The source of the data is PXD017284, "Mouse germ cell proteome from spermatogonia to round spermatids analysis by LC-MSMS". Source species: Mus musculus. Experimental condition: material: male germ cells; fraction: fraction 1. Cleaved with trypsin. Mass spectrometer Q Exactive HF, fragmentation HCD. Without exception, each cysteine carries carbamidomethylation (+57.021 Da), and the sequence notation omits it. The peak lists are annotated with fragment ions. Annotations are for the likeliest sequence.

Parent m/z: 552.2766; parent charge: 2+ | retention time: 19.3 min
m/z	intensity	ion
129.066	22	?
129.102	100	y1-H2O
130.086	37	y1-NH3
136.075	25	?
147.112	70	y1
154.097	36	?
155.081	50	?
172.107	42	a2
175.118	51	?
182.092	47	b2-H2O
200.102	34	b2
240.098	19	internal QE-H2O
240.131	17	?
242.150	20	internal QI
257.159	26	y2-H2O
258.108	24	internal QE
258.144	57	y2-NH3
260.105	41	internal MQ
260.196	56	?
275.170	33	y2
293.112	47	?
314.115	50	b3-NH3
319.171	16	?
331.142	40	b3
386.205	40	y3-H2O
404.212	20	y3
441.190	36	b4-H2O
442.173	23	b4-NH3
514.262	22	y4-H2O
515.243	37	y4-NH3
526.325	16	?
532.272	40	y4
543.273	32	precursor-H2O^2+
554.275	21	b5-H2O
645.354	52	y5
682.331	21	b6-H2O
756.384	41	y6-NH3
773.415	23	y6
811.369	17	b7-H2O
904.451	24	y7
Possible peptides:
#1 QAMQIQEQK (99%)
Mods: none
Elemental formula: C45H78N14O16S
Matched intensity: 76%
Bonds covered: 7 of 8
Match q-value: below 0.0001
Taxon: Mus musculus
Observed mass: 1102.539 Da